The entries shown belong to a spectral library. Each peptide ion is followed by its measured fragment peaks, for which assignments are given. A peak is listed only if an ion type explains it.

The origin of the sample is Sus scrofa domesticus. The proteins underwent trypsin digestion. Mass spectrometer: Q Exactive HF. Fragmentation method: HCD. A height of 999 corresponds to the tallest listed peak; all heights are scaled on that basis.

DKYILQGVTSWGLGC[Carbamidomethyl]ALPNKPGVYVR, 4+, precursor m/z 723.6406
212.104	62	int. PN
226.119	89	b2-H2O
242.151	51	int. LQ
249.160	52	int. YI-CO
258.146	57	int. GVT
277.156	53	int. YI
289.097	145	int. GC[Carbamidomethyl]A
331.141	55	int. SWG
340.198	136	int. PNK
407.193	68	b3
515.297	201	y9²⁺
520.278	101	b4
544.293	53	b10-H2O²⁺
571.838	84	y10²⁺
593.342	68	y5
633.362	70	b5
687.378	71	y12²⁺
690.394	605	y6
715.884	257	y13²⁺
761.417	49	b6
772.430	180	y14²⁺
800.936	346	y15²⁺
801.436	371	y15²⁺ 13C
818.450	134	b7
893.976	102	y16²⁺
894.478	130	y16²⁺ 13C
917.505	71	b8
932.533	75	y8
937.490	70	y17²⁺
988.017	84	y18²⁺
1012.555	70	y9-NH3
1029.585	999	y9
1142.667	93	y10
1213.706	76	y11
1430.770	64	y13
Est. probability: 0.99

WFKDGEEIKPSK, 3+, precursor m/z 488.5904
102.056	148	immonium E
120.081	382	immonium F
129.103	999	y1-H2O
130.086	158	y1-NH3
147.113	223	y1
159.092	539	immonium W
234.146	92	y2
286.692	38	y5²⁺
306.161	102	a2
313.187	113	y3-H2O
331.198	449	y3
431.142	82	int. DGEE
445.225	39	b3-NH3
459.293	155	y4
482.915	49	precursor-NH3³⁺
501.761	48	y9²⁺
557.297	56	y10-NH3²⁺
565.808	138	y10²⁺
572.378	44	y5
639.337	130	y11²⁺
701.423	44	y6
887.477	55	y8
984.492	41	y9-H2O
1002.502	79	y9
Est. probability: 0.99

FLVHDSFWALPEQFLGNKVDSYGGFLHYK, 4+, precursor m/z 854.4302
253.094	71	int. HD
301.130	81	int. HY
310.176	154	y2
355.162	443	int. PEQ
447.236	284	y3
497.290	75	b4
502.230	181	int. PEQF
516.754	70	b8²⁺
552.272	121	b9²⁺
560.322	104	y4
612.317	127	b5
615.316	119	int. PEQFL
699.349	106	b6
733.700	100	y19³⁺
764.405	104	y6
792.893	89	y14²⁺
818.423	72	a7
821.432	338	y7
828.405	159	b7-H2O
846.417	352	b7
849.434	124	y15²⁺
914.466	119	y16-NH3²⁺
922.973	144	y16²⁺
923.473	190	y16²⁺ 13C
978.489	142	y17-NH3²⁺
984.492	115	y8
987.004	100	y17²⁺
987.499	148	y17²⁺ 13C
1032.494	301	b8
1051.524	107	y18²⁺
1071.527	270	y9
1075.536	85	a9
1091.540	118	y19-NH3²⁺
1100.050	566	y19²⁺
1103.533	999	b9
1186.555	399	y10
1216.617	435	b10
1285.625	239	y11
1413.722	86	y12
1584.784	171	y14
1697.868	71	y15
Est. probability: 0.99

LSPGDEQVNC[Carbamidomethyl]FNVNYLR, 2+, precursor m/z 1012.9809
155.081	51	int. PG
175.119	187	y1
201.123	38	b2
245.077	41	int. DE
258.108	57	int. EQ
270.109	438	int. PGD
271.176	34	y2-NH3
288.204	124	y2
357.141	52	int. SPGD
373.136	31	int. DEQ
399.151	316	int. PGDE
422.149	38	int. NC[Carbamidomethyl]F
451.266	139	y3
527.210	320	int. PGDEQ
548.282	42	y4-NH3
565.310	350	y4
581.260	46	b6-H2O
626.281	213	int. PGDEQV
664.378	170	y5
727.321	29	b7
778.420	255	y6
903.917	50	y15-H2O²⁺
904.410	176	y15-NH3²⁺
912.921	665	y15²⁺
913.422	839	y15²⁺ 13C
925.491	270	y7
956.433	37	y16²⁺
1085.521	379	y8
1182.549	88	y9-NH3
1199.564	999	y9
1281.607	37	y10-NH3
1298.632	492	y10
1409.650	74	y11-NH3
1426.693	253	y11
1538.696	37	y12-NH3
1555.737	134	y12
1727.769	105	y14
1824.827	85	y15
Est. probability: 0.99

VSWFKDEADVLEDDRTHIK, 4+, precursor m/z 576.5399
159.092	747	immonium W
159.113	652	a2
187.108	465	b2
217.083	122	int. DE-CO
245.077	213	int. DE
246.124	661	int. SW-CO
260.198	366	y2
274.119	642	int. SW
276.171	247	int. FK
316.115	108	int. DEA
327.708	137	y5²⁺
385.220	400	y6²⁺
431.144	182	int. DEAD
507.258	146	y8²⁺
510.244	121	int. DRTH
563.798	593	y9²⁺
595.299	209	y15³⁺
613.335	378	y10²⁺
644.323	256	y16³⁺
654.405	233	y5
670.842	240	y11²⁺
706.346	294	y17³⁺
735.359	428	y18³⁺
761.879	112	y13-H2O²⁺
769.437	292	y6
770.884	175	y13²⁺
819.392	234	y14-H2O²⁺
828.398	999	y14²⁺
883.439	192	y15-H2O²⁺
884.458	394	y7
892.445	751	y15²⁺
965.974	420	y16²⁺
995.494	152	y8-H2O
1013.506	481	y8
1078.475	166	b9
1126.584	434	y9
1225.658	166	y10
Est. probability: 0.99